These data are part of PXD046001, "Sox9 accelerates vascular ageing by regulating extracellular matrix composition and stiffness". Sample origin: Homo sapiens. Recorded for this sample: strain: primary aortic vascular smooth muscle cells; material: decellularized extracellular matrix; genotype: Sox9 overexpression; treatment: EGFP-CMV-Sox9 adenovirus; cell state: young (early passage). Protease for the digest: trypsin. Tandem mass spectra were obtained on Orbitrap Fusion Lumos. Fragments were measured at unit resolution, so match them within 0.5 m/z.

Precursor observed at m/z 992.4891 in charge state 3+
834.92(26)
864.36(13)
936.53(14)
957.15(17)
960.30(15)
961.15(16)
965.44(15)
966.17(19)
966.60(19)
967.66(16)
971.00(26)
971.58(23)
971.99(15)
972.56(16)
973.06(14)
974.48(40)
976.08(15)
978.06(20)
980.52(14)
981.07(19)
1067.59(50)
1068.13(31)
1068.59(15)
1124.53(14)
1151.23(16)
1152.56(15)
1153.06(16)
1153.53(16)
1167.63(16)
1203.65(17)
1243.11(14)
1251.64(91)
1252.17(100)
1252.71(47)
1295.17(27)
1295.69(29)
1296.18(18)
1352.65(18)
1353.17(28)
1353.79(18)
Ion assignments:
mz,ion
936.53,y16²⁺
1067.59,y18²⁺
1152.56,y20²⁺
1167.63,b22²⁺
1251.64,y22²⁺
1295.17,y23²⁺
1352.65,b25²⁺ or y24²⁺
Best match: TGLDSPTGIDFSDITANSFTVH(+57.02)WIAPR
Posterior probability: 15%
Next best: TGLDSPTGIDFSD(+57.02)ITANSFTVHWIAPR - 10%; TGLDSPTGID(+57.02)FSDITANSFTVHWIAPR - 10%
The doubt is over which residue is modified.
Precursor neutral mass: 2974.445 Da